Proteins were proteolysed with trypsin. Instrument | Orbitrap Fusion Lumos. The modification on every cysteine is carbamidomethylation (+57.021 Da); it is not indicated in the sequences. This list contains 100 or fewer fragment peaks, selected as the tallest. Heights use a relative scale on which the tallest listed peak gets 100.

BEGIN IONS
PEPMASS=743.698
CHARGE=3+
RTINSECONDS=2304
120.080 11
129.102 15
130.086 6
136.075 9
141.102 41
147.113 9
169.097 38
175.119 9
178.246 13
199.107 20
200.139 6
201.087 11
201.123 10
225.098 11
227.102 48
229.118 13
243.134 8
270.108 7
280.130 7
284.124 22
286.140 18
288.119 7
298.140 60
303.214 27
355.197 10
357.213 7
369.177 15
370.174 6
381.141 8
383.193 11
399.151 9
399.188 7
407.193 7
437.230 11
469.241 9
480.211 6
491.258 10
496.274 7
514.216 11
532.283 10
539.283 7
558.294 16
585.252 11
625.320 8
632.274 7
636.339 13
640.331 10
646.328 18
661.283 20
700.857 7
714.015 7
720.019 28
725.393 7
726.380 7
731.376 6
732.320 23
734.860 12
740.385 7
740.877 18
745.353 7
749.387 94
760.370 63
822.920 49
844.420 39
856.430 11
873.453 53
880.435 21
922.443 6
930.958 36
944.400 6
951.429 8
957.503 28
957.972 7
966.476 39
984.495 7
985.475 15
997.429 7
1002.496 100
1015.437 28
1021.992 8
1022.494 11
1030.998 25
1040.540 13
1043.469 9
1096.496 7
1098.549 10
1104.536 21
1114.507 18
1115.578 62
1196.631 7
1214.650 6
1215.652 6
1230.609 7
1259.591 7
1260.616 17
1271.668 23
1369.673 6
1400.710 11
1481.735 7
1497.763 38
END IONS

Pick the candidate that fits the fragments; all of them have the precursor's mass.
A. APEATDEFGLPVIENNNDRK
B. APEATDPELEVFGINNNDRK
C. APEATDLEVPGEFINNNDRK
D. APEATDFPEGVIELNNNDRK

D, namely APEATDFPEGVIELNNNDRK.

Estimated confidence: near certain
Fragment annotation: 120.08 -> Imm-F | 129.10 -> y1-H2O | 130.09 -> y1-NH3 | 141.10 -> a2 | 147.11 -> y1 | 169.10 -> b2 | 199.11 -> internal PE-CO | 201.09 -> internal EA | 227.10 -> internal PE | 243.13 -> internal IE | 270.11 -> internal ATD-H2O | 280.13 -> b3-H2O | 284.12 -> internal PEG | 286.14 -> internal EGV | 288.12 -> internal ATD | 298.14 -> b3 | 303.21 -> y2 | 369.18 -> b4 | 383.19 -> internal PEGV | 399.19 -> internal PEAT | 437.23 -> y7 2+ | 496.27 -> internal PEGVI | 514.22 -> internal PEATD | 532.28 -> y4 | 558.29 -> y9 2+ | 585.25 -> b6 | 625.32 -> internal PEGVIE | 636.34 -> y11 2+ | 646.33 -> y5 | 661.28 -> internal PEATDF | 700.86 -> y12 2+ | 720.02 -> y19 3+ | 732.32 -> b7 | 740.39 -> y13-H2O 2+ | 740.88 -> y13-NH3 2+ | 749.39 -> y13 2+ | 760.37 -> y6 | 822.92 -> y14 2+ | 856.43 -> y7-NH3 | 873.45 -> y7 | 880.44 -> y15 2+ | 922.44 -> y16-NH3 2+ | 930.96 -> y16 2+ | 966.48 -> y17 2+ | 984.50 -> y8-H2O | 985.48 -> y8-NH3 | 997.43 -> b10-H2O | 1002.50 -> y8 | 1015.44 -> b10 | 1021.99 -> y18-H2O 2+ | 1022.49 -> y18-NH3 2+ | 1031.00 -> y18 2+ | 1096.50 -> b11-H2O | 1098.55 -> y9-NH3 | 1114.51 -> b11 | 1115.58 -> y9 | 1196.63 -> y10-H2O | 1214.65 -> y10 | 1215.65 -> y10 isotope | 1271.67 -> y11 | 1400.71 -> y12 | 1497.76 -> y13